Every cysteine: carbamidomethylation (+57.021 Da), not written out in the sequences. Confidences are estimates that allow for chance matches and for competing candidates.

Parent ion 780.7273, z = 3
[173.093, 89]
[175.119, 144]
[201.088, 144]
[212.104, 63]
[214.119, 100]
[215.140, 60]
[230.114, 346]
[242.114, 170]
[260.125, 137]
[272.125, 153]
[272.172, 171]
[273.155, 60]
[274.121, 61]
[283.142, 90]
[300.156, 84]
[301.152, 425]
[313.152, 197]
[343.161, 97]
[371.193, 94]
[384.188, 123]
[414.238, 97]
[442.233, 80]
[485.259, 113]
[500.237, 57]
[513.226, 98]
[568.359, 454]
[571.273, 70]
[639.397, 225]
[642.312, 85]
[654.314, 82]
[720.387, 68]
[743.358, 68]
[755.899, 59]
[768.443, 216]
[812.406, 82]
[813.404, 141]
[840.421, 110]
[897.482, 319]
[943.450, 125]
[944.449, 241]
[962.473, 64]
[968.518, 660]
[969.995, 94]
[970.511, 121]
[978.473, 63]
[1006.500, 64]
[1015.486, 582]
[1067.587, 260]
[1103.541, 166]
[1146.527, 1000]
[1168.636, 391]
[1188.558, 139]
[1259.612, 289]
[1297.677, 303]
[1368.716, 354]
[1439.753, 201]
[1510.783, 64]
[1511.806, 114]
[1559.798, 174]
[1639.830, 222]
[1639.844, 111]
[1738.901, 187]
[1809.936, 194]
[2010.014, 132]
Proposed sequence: TGTAAEAVEAAAETVAEEAPAKPR, probability 99%
Chemical formula: C98H162N28O38
Calculated monoisotopic mass: 2339.1605 Da
Mass error: -0.2 ppm
Bonds covered: 19 of 23
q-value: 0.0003
Protein match: RNA helicase (cshA, A0ABY3Z3Z7)
Position in protein: 619-642
Protein's organism: Streptomyces rimosus
Precursor neutral mass: 2339.160 Da
Residues the ladder does not order: T1-T3, P20-K22
Interpreted peaks:
- y1, 175.119
- y2, 272.172
- y5, 568.359
- y6, 639.397
- y7, 768.443
- y8, 897.482
- y9, 968.518
- y10, 1067.587
- y11, 1168.636
- y12, 1297.677
- y13, 1368.716
- y14, 1439.753
- y14(2+), 720.387
- y15, 1510.783
- y15(2+), 755.899
- y16, 1639.830
- y17, 1738.901
- y18, 1809.936
- y19(2+), 969.995
- y20, 2010.014
- b3, 260.125
- b3-H2O, 242.114
- b4-H2O, 313.152
- b5-H2O, 384.188
- internal TA, 173.093
- internal AE, 201.088
- internal GTA-H2O, 212.104
- internal AAA, 214.119
- internal GTA, 230.114
- internal AAE, 272.125
- internal EAV, 300.156
- internal GTAA, 301.152
- internal AAEA, 343.161
- internal AEAV, 371.193

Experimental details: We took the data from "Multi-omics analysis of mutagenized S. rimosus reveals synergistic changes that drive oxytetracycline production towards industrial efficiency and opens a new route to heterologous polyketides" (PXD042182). Origin (species): Streptomyces rimosus subsp. rimosus. Recorded for this sample: material: cells. Digestion: trypsin. What were the spectra measured on? Q Exactive HF. Processing: isotope clusters collapsed and converted to charge 1; other peaks left as measured.